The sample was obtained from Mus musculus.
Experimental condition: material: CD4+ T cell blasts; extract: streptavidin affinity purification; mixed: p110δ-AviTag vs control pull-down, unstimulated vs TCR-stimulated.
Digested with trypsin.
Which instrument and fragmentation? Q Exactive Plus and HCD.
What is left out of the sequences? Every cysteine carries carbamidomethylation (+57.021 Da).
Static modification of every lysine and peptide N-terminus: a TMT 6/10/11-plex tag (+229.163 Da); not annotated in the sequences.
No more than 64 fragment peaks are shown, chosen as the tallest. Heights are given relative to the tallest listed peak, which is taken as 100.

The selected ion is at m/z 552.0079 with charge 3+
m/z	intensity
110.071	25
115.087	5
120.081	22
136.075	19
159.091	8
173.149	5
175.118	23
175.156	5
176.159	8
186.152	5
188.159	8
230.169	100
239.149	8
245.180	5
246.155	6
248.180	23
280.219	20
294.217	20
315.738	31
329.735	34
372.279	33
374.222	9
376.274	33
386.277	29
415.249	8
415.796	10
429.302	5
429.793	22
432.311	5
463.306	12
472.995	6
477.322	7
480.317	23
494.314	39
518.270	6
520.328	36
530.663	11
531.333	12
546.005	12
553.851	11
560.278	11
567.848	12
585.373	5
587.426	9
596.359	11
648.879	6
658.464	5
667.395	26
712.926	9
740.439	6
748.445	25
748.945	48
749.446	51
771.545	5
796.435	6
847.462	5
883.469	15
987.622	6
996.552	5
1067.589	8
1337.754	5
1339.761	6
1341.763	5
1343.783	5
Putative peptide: KALSEFGSK - confident
Modified residues: only the fixed ones
Precursor error: -3.1 ppm
Matched intensity: 47%
Bonds covered: 8 of 8
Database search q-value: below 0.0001
Source protein: Cytoskeleton-associated protein 5 (Ckap5, A2AGT5)
Protein's organism: Mus musculus
Neutral mass: 1653.002 Da
Annotated peaks:
110.071	25	?
115.087	5	?
120.081	22	imm(F)
136.075	19	?
159.091	8	?
173.149	5	?
175.118	23	?
175.156	5	?
176.159	8	?
186.152	5	?
188.159	8	?
230.169	100	whole tag
239.149	8	?
245.180	5	?
246.155	6	?
248.180	23	?
280.219	20	?
294.217	20	b1^2+
315.738	31	?
329.735	34	b2^2+
372.279	33	?
374.222	9	?
376.274	33	y1
386.277	29	b3^2+
415.249	8	?
415.796	10	?
429.302	5	?
429.793	22	b4^2+
432.311	5	?
463.306	12	y2
472.995	6	?
477.322	7	?
480.317	23	?
494.314	39	b5^2+
518.270	6	?
520.328	36	y3
530.663	11	?
531.333	12	?
546.005	12	precursor-H2O^3+
553.851	11	?
560.278	11	?
567.848	12	b6^2+
585.373	5	?
587.426	9	b1
596.359	11	b7^2+
648.879	6	?
658.464	5	b2
667.395	26	y4
712.926	9	?
740.439	6	?
748.445	25	?
748.945	48	?
749.446	51	?
771.545	5	b3
796.435	6	y5
847.462	5	?
883.469	15	y6
987.622	6	b5
996.552	5	y7
1067.589	8	y8
1337.754	5	?
1339.761	6	?
1341.763	5	?
1343.783	5	?